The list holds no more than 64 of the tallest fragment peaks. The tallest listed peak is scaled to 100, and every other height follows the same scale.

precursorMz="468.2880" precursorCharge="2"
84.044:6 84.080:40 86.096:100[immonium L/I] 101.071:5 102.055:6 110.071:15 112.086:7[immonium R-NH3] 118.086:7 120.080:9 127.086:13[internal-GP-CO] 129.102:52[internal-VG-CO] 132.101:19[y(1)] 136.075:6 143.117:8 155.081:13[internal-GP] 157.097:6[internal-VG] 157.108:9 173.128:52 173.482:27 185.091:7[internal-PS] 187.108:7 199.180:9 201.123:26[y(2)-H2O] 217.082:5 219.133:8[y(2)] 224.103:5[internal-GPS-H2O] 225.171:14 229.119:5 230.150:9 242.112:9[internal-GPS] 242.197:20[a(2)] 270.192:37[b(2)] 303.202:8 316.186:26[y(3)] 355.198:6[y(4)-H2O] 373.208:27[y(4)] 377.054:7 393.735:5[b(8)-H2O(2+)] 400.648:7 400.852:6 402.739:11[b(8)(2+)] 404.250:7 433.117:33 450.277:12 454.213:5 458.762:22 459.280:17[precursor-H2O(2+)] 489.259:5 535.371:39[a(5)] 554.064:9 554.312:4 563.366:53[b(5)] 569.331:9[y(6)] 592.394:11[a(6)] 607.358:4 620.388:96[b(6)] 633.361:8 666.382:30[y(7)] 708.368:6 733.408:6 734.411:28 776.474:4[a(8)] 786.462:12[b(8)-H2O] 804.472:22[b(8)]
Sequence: RIPPVGPSI [0.99]
Monoisotopic mass: 934.5600 Da | Mass error: +1.5 ppm | Explained intensity: 62% | From protein: Arrestin domain-containing protein 2 (ARRDC2, Q8TBH0) | Protein positions: 262-270 | Organism: Homo sapiens | Neutral mass: 934.561 Da | Stretches of unproven order: R1-I2, P4-V5

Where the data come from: Taxonomy: Homo sapiens. Sample conditions: run type: fraction series; strain: SK-N-MC expressing HLA-A*02:01; material: cells; health: Ewing sarcoma; treatment: interferon gamma; dose: 100 IU/mL; time: 24 h; extract: HLA class I peptides (bb7.2 immunoprecipitation); fraction: 7. The samples were not digested with a protease. The instrument was Orbitrap Fusion, and the fragmentation method was HCD.